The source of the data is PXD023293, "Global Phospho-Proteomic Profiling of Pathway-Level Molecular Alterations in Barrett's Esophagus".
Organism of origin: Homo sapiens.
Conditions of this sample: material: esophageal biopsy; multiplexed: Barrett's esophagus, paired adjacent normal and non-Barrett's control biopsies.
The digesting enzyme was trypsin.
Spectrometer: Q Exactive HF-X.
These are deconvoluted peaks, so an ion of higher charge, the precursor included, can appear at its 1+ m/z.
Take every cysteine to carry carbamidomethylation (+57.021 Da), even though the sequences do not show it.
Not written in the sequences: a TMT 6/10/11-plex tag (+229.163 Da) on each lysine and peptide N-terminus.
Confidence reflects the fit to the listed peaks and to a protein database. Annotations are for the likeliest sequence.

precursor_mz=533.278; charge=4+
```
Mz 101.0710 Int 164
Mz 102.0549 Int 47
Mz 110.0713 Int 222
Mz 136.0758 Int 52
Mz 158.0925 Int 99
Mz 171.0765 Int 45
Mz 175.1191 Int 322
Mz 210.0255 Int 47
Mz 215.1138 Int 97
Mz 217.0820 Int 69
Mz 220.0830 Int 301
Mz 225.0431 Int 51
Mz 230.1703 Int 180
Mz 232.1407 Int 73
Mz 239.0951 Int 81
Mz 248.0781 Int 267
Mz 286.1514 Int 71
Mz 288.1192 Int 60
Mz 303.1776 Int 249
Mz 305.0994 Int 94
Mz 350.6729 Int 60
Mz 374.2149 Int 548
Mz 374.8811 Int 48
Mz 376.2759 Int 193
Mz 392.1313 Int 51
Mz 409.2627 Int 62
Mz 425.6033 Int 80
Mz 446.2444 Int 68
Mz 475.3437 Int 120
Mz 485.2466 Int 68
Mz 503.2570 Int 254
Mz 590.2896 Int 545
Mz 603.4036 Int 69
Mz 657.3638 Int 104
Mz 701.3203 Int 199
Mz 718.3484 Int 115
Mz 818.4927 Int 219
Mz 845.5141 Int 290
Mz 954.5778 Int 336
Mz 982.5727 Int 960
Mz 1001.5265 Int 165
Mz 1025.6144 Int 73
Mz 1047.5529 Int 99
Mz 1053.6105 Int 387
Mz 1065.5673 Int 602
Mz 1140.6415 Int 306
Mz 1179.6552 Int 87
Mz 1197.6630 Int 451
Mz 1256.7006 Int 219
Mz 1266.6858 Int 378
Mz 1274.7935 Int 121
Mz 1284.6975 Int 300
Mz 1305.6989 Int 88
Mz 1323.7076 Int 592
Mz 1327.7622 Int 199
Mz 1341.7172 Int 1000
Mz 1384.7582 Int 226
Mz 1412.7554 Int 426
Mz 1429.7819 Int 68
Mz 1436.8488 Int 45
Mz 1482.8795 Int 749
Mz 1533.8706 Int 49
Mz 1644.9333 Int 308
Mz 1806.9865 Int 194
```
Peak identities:
101.07 immonium Q
102.05 immonium E
110.07 immonium H
158.09 y(1)-NH3
175.12 y(1)
215.11 y(2)-NH3
217.08 int SE
230.17 whole tag
232.14 y(2)
286.15 y(3)-NH3
288.12 int SEA
303.18 y(3)
350.67 y(7)-H2O++
374.21 y(4)
485.25 y(5)-H2O
503.26 y(5)
590.29 y(6)
701.32 y(7)-NH3
718.35 y(7)
845.51 b(3)
954.58 a(4)
982.57 b(4)
1025.61 a(5)
1053.61 b(5)
1140.64 b(6)
1179.66 b(7)-H2O
1197.66 b(7)
1256.70 a(8)
1266.69 b(8)-H2O
1284.70 b(8)
1323.71 b(9)-H2O
1341.72 b(9)
1384.76 a(10)
1412.76 b(10)
Candidate: EKEHASGSGAQSEAAGR
Chance of being right: 99%
PTMs: only the fixed ones; Chemical formula: C81[13C]8H146N26[15N]2O32; Cleavages seen: 14 of 16; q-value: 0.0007; Species: Homo sapiens; Neutral mass: 2129.083 Da; Residues the ladder does not order: E1-E3